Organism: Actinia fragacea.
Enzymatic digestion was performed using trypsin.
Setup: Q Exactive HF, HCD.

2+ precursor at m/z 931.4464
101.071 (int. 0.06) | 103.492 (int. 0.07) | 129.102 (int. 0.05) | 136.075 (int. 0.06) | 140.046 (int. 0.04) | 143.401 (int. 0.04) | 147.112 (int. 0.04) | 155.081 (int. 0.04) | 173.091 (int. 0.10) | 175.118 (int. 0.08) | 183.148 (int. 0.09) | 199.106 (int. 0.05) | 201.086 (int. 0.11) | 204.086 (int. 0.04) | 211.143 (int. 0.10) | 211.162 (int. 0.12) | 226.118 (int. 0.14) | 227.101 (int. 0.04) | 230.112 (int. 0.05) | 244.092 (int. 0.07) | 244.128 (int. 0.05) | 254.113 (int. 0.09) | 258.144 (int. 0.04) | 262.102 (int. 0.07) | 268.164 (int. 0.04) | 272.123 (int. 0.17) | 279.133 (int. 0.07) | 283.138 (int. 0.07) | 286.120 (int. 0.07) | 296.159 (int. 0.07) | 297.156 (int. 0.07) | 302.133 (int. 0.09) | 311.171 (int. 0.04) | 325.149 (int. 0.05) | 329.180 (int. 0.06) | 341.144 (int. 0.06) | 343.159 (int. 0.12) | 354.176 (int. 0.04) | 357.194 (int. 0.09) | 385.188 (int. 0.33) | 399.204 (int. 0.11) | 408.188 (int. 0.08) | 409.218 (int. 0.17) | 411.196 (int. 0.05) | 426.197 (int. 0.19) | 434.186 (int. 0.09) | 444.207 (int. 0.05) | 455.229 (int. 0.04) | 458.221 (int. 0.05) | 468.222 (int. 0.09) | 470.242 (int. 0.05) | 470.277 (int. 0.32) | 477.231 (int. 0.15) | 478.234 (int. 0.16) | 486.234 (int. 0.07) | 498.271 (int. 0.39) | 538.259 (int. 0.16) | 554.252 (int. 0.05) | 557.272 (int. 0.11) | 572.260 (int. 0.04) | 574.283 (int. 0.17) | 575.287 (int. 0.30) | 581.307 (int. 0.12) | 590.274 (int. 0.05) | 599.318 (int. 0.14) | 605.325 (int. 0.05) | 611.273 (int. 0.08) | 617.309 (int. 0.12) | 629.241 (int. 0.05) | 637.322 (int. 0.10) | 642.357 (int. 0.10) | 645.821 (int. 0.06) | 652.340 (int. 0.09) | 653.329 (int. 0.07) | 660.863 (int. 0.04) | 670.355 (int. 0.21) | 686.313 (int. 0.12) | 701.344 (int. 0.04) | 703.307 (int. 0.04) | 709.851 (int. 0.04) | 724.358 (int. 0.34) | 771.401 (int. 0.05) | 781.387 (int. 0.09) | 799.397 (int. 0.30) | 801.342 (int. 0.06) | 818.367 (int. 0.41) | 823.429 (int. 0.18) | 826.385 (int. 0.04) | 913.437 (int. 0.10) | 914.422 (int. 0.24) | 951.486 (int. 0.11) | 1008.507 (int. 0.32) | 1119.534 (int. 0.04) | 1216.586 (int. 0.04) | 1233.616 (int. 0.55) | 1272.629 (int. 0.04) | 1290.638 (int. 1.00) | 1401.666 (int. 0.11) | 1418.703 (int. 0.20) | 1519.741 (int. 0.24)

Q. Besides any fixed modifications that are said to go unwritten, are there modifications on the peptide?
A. None.

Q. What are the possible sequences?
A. EAAATQGPQGQVSVESFR (90%)

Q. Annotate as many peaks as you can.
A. 101.07: imm. Q; 155.08: int(GP); 173.09: a(2); 175.12: y(1); 201.09: b(2); 226.12: int(PQ); 230.11: int(TQ); 244.13: a(3); 254.11: b(3)-18; 272.12: b(3); 283.14: int(QGP); 325.15: b(4)-18; 343.16: b(4); 409.22: y(3); 411.20: int(QGPQ); 426.20: b(5)-18; 444.21: b(5); 538.26: y(4); 554.25: b(6)-18; 572.26: b(6); 611.27: b(7)-18; 617.31: y(11)^2+; 637.32: y(5); 645.82: y(12)^2+; 701.34: y(13)-17^2+; 709.85: y(13)^2+; 724.36: y(6); 823.43: y(7); 951.49: y(8); 1008.51: y(9); 1119.53: y(10)-17; 1216.59: y(11)-17; 1233.62: y(11); 1272.63: y(12)-18; 1290.64: y(12); 1401.67: y(13)-17; 1418.70: y(13); 1519.74: y(14)

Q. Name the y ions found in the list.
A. y1, y3, y4, y5, y6, y7, y8, y9, y11, y12, y13 and y14.